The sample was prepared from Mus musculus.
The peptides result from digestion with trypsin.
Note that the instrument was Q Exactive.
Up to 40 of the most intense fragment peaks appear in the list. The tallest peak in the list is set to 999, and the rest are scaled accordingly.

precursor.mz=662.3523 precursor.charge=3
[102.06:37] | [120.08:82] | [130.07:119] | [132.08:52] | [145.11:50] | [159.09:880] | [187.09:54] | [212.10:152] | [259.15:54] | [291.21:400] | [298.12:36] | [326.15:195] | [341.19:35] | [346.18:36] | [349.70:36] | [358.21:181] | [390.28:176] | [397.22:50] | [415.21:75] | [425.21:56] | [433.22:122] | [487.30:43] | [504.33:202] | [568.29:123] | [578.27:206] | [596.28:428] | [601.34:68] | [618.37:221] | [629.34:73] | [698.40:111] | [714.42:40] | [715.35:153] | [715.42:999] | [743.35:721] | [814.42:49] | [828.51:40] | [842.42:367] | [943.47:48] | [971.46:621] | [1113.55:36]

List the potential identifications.
[+144.1021]-NSSYFVEWIPNNVK[+144.1021]
Confidence in the match: 0.99

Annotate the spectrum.
291.21 [y1], 390.28 [y2], 504.33 [y3], 618.37 [y4], 715.42 [y5], 358.21 [y5^2], 828.51 [y6], 259.15 [b1], 346.18 [b2], 433.22 [b3], 596.28 [b4], 743.35 [b5], 842.42 [b6], 971.46 [b7], 487.30 [y3-NH3], 601.34 [y4-NH3], 698.40 [y5-NH3], 349.70 [y5-NH3^2], 415.21 [b3-H2O], 578.27 [b4-H2O], 568.29 [a4], 715.35 [a5], 814.42 [a6], 943.47 [a7], 212.10 [internal-PN], 326.15 [internal-PNN], 425.21 [internal-PNNV], 102.06 [immonium E], 120.08 [immonium F], 159.09 [immonium W], 145.11 [whole tag]

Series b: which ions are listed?
b1, b2, b3, b4, b5, b6 and b7.

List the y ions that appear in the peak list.
y1, y2, y3, y4, y5 and y6.

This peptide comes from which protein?
Tubulin beta-3 chain (Tubb3, Q9ERD7), residues 337 to 350; number of other genes with the same peptide: 6.

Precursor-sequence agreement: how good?
Expected m/z 662.3505; deviation +2.7 ppm.